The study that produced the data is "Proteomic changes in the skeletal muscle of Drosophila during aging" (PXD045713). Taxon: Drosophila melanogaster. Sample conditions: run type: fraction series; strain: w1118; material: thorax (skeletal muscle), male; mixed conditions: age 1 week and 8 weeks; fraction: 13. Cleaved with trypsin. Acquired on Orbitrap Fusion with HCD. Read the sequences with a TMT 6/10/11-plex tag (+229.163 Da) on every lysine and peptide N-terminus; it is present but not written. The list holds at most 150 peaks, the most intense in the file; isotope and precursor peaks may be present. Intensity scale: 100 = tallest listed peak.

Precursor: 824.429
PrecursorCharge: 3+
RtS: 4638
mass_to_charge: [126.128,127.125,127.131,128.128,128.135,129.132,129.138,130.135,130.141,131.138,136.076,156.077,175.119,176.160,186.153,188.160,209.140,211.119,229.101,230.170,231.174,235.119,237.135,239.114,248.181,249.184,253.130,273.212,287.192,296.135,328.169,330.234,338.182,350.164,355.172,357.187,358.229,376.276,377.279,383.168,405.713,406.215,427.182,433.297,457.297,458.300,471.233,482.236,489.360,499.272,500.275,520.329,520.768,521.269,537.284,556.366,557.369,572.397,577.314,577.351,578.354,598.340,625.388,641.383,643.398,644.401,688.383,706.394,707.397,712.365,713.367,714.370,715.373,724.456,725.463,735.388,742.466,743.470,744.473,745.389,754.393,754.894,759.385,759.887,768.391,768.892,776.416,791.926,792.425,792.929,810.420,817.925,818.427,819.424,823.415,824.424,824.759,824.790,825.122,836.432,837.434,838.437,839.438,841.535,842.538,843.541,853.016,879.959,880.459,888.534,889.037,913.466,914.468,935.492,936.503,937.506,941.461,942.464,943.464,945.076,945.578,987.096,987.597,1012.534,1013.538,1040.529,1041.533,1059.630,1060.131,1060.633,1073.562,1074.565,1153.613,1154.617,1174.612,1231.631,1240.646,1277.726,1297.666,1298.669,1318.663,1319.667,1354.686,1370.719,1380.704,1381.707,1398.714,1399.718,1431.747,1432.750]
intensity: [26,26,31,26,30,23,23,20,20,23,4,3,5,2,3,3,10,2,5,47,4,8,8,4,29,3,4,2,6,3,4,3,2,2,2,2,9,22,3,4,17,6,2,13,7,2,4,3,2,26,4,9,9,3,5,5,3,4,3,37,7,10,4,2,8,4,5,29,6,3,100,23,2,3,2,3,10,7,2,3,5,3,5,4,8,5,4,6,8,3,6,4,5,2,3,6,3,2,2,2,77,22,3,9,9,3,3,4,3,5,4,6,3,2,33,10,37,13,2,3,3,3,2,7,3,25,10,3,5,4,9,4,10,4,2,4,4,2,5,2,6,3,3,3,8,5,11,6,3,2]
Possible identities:
#1 GPDVDPMVLSGTHVMEGSGK | almost certain, 99%
Theoretical neutral mass: 2470.2602 Da; Share of listed intensity explained: 77%; Cleavages seen: 18 of 19; Precursor neutral mass: 2470.265 Da; Order not fixed by the main ion series: P2-D3
What each peak is:
- 713.367: b5
- 837.434: y6
- 230.170: cleaved tag
- 941.461: b7
- 577.351: y4
- 936.503: y7
- 127.131: reporter ion
- 128.135: reporter ion
- 706.394: y5
- 128.128: reporter ion
- 127.125: reporter ion
- 126.128: reporter ion
- 499.272: b3
- 1040.529: b8
- 131.138: reporter ion
- 714.370: b5 isotope
- 129.132: reporter ion
- 129.138: reporter ion
- 838.437: y6 isotope
- 376.276: y1
- 130.141: reporter ion
- 130.135: reporter ion
- 433.297: y2
- 942.464: b7 isotope
- 1398.714: b12
- 598.340: b4
- 937.506: y7 isotope
- 1041.533: b8 isotope
- 1153.613: b9
- 209.140: internal HV-CO
- 520.329: y3
- 1073.562: y8
- 1380.704: b12-H2O
- 237.135: internal HV
- 768.391: b13²⁺
- 1012.534: a8
- 578.354: y4 isotope
- 287.192: b1
- 1318.663: y11
- 913.466: a7
- 824.424: p³⁺
- 1399.718: b12 isotope
- 707.397: y5 isotope
- 810.420: b6
- 537.284: y8²⁺
- 768.892: b13²⁺ isotope
- 688.383: y5-H2O
- 1297.666: b11
- 1381.707: b12-H2O isotope
- 229.101: internal PM
- 759.385: b13-H2O²⁺
- 818.427: p-H2O³⁺
- 328.169: internal PMV
- 500.275: b3 isotope
- 1154.617: b9 isotope
- 1240.646: b10
- 1231.631: y10
- 231.174: cleaved tag isotope
- 759.887: b13-H2O²⁺ isotope
- 239.114: internal TH
- 879.959: y15²⁺
- 817.925: b14²⁺
- 1074.565: y8 isotope
- 383.168: internal SGTH
- 296.135: internal GTH
- 824.759: p³⁺ isotope
- 377.279: y1 isotope
- 1319.667: y11 isotope
- 1370.719: a12
- 1431.747: y12
- 880.459: y15²⁺ isotope
- 839.438: y6 2nd isotope
- 1013.538: a8 isotope
- 914.468: a7 isotope
- 1298.669: b11 isotope
- 943.464: b7 2nd isotope
- 338.182: internal THV
- 211.119: internal TH-CO
- 1432.750: y12 isotope
- 427.182: internal PDVD
- 1174.612: y9
- 715.373: b5 2nd isotope